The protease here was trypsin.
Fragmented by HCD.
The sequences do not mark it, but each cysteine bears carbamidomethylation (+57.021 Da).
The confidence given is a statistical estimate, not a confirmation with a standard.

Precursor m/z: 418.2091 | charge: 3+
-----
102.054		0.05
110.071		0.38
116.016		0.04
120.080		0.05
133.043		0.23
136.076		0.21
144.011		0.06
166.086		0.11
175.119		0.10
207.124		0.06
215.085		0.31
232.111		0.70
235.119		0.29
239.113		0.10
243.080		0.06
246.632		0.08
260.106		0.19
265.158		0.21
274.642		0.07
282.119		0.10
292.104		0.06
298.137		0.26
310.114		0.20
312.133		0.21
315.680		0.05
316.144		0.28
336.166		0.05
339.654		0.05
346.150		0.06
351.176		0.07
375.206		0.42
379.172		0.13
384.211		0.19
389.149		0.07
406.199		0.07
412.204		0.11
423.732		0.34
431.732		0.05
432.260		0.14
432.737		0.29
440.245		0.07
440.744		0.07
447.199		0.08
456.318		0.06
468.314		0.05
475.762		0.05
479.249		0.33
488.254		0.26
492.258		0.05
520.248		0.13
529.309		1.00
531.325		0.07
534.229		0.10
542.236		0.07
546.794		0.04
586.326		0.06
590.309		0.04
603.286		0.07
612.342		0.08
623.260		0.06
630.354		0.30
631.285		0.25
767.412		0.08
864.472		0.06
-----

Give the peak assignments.
175.119	y1
432.260	y4
529.309	y5
265.158	y5^2+
630.354	y6
315.680	y6^2+
767.412	y7
384.211	y7^2+
864.472	y8
432.737	y8^2+
546.794	y10^2+
260.106	b2
389.149	b3
623.260	b5
312.133	b5^2+
612.342	y6-H2O
375.206	y7-H2O^2+
423.732	y8-H2O^2+
488.254	y9-H2O^2+
133.043	a1
232.111	a2
412.204	p-H2O^3+
207.124	int PH-CO
235.119	int PH
239.113	int HT
336.166	int PHT
520.248	int PHTPS
102.054	immonium E
110.071	immonium H

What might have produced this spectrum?
CVEPHTPSGLR
Confidence: high, 99%

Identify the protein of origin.
Chordin-like protein 2 (CHRDL2, Q6WN34), residues 95 to 105.